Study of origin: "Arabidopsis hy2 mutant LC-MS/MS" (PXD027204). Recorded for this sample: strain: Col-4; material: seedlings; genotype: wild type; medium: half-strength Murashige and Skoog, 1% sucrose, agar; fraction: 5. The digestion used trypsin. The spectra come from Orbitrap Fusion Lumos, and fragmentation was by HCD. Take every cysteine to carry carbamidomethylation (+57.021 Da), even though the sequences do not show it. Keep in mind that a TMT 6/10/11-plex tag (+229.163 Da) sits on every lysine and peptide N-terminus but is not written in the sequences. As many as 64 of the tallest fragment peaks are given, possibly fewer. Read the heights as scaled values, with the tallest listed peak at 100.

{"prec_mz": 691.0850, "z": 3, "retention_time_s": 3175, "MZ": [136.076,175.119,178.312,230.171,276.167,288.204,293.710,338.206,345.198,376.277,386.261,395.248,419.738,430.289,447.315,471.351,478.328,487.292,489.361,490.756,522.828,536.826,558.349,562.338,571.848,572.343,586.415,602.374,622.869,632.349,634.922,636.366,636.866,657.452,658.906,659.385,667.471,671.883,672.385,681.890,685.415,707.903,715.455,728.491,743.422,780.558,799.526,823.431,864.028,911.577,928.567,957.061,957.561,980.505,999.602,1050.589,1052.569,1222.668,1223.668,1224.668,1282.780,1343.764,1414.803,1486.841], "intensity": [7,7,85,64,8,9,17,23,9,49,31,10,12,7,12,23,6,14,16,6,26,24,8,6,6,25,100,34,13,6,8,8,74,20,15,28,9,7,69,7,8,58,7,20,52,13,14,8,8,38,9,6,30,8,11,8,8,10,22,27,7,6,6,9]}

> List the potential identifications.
{"DSKPSVAEAAAPLK": "99%"}

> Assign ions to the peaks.
376.277 → y1
489.361 → y2
586.415 → y3
293.710 → y3^2
657.452 → y4
728.491 → y5
799.526 → y6
928.567 → y7
999.602 → y8
864.028 → y13^2
345.198 → b1
395.248 → b3^2
487.292 → b5^2
536.826 → b6^2
572.343 → b7^2
636.866 → b8^2
1343.764 → b9
672.385 → b9^2
1414.803 → b10
707.903 → b10^2
743.422 → b11^2
471.351 → y2-H2O
685.415 → precursor-NH3^3
230.171 → whole tag

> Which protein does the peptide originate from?
Nuclear pore complex protein NUP50B (NUP50B, Q9LW88), residues 441 to 454; it is shared, with other genes numbering 3.

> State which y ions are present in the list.
y1, y2, y3, y4, y5, y6, y7, y8 and y13.